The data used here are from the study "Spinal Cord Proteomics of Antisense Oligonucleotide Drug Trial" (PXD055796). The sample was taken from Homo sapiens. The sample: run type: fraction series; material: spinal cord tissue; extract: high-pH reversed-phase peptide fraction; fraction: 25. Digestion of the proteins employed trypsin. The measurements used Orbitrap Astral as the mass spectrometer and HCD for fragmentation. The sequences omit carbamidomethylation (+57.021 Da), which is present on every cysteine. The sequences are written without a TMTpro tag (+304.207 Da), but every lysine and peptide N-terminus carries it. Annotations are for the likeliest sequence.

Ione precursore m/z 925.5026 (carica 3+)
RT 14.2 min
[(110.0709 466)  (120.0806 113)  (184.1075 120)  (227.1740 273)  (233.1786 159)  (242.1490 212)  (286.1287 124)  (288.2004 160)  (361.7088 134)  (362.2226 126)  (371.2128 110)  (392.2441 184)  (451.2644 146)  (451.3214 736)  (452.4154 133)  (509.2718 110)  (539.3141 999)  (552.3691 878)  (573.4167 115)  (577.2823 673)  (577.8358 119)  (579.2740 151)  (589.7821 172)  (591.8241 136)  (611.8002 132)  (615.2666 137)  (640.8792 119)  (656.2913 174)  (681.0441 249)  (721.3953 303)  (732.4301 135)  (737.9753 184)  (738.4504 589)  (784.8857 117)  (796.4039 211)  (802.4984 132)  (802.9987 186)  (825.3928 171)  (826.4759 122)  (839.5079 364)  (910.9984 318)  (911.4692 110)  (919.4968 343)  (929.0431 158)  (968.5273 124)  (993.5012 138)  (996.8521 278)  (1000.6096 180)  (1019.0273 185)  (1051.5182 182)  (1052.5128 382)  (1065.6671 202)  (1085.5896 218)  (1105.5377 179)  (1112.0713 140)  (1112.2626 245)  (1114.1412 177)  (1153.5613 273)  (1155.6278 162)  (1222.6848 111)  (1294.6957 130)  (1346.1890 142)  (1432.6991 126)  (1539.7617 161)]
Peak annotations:
451.32 y1 +K
552.37 y2 +T
738.45 y3 +W
839.51 y4 +T
1065.67 y6 +LI
392.24 b1 +S
539.31 b2 +F
796.40 b4 +PC
1052.51 b6 +QQ
1153.56 b7 +T
1539.76 b11
919.50 prec-H2O(3+)
242.15 internal-AGI
120.08 immonium F
Best match: SFPCQQTSLDAGILITWTK (confident)
Mods: only the fixed ones; Chemical formula: C113[13C]14H202N26[15N]4O36S; Precursor error: -4.0 ppm; Explained intensity: 39%; Bonds covered: 11 of 18; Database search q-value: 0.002; Source protein: Hexokinase-1 (HK1, P19367); Residues: 603-621; Species: Homo sapiens; Peptide ends: one end was not made by the enzyme; Order not fixed by the main ion series: P3-C4, S8-A11, G12-I13